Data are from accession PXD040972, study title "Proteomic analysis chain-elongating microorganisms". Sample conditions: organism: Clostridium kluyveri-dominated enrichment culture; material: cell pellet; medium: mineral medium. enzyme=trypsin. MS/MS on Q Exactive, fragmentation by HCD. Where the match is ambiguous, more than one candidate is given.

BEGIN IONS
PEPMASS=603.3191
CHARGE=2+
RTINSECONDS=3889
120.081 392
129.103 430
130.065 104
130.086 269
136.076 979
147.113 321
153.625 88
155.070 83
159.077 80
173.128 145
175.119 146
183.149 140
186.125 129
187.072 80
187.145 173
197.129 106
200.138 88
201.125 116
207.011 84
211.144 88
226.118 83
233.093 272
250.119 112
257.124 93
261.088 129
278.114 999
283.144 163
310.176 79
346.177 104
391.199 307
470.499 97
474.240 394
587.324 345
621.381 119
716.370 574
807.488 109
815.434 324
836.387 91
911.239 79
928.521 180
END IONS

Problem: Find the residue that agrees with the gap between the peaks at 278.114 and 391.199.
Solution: gap=113.085; residue=leucine or isoleucine (L/I); residue mass=113.084

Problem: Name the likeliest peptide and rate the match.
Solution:
1. YNLVELGGANR	almost certain

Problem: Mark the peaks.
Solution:
mz,ion
136.076,immonium Y
175.119,y1+
250.119,a2+
261.088,b2-NH3+
278.114,b2+
391.199,b3+
474.240,y5+
587.324,y6+
716.370,y7+
815.434,y8+
928.521,y9+